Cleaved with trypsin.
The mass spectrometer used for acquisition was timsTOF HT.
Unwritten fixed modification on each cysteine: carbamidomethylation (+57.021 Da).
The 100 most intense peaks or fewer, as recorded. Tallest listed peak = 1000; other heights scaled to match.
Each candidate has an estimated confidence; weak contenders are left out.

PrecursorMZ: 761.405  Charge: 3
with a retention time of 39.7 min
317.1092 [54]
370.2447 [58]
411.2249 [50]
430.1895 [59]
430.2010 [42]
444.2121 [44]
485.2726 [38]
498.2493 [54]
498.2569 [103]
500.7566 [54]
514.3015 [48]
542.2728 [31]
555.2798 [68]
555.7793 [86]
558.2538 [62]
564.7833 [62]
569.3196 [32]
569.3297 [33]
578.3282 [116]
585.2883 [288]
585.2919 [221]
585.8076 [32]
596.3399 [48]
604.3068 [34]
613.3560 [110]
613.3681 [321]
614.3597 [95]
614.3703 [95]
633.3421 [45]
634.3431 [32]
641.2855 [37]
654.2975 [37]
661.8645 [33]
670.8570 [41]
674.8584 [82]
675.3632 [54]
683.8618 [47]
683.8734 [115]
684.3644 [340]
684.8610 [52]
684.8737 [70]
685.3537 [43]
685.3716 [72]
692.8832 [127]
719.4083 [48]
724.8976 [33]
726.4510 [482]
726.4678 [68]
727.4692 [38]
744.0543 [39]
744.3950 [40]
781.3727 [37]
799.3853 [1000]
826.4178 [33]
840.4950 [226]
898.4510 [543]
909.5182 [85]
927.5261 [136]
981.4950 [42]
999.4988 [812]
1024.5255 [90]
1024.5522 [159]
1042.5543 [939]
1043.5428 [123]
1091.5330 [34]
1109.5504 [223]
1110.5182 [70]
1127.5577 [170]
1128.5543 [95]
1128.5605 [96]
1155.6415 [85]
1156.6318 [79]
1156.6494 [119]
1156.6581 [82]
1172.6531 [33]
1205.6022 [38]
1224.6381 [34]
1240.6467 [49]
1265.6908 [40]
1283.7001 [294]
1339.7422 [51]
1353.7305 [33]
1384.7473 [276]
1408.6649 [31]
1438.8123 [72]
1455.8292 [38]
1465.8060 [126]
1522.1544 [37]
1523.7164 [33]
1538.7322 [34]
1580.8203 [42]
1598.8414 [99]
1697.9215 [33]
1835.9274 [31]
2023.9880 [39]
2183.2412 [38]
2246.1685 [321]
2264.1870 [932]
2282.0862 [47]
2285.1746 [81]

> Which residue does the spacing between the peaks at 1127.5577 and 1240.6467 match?
gap=113.0890; residue=leucine or isoleucine (L/I); residue mass=113.0841

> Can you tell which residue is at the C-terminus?
It is lysine (K).

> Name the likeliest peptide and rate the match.
KLQSGVINSDLQTVDVSSYTK
Confidence: 99%

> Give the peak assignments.
799.3853 y7, 1042.5543 b10, 999.4988 y9, 898.4510 y8, 726.4510 b7, 684.3644 y6, 613.3681 b6, 1283.7001 b12, 585.2883 y5, 1384.7473 b13, 840.4950 b8, 1109.5504 y10-H2O, 1127.5577 y10, 1024.5522 b10-H2O, 927.5261 b9, 692.8832 b13(2+), 1465.8060 b14-H2O, 1156.6494 b11 iso1, 578.3282 b11(2+), 683.8734 b13-H2O(2+), 498.2569 y4, 1598.8414 b15, 1128.5605 y10 iso1, 614.3703 b6 iso1, 1128.5543 y10 iso1, 555.7793 y10-H2O(2+) iso1, 1155.6415 b11, 909.5182 b9-H2O, 555.2798 y10-H2O(2+), 370.2447 b3, 317.1092 NSD internal, 411.2249 y3, 1240.6467 y11, 596.3399 b6-NH3, 514.3015 b5, 633.3421 b12-H2O(2+), 444.2121 SDLQ internal, 981.4950 y9-H2O, 1580.8203 b15-H2O, 1265.6908 b12-H2O, 2023.9880 y19-NH3, 781.3727 y7-H2O, 1538.7322 y14-H2O, 1697.9215 b16, 826.4178 y15-H2O(2+), 569.3196 b11-H2O(2+)

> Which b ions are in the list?
b3, b5, b6, b7, b8, b9, b10, b11, b12, b13, b15 and b16.

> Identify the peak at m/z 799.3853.
Identity of m/z 799.3853: y7 - the last 7 residues (DVSSYTK), charge 1+.

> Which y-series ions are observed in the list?
y3, y4, y5, y6, y7, y8, y9, y10 and y11.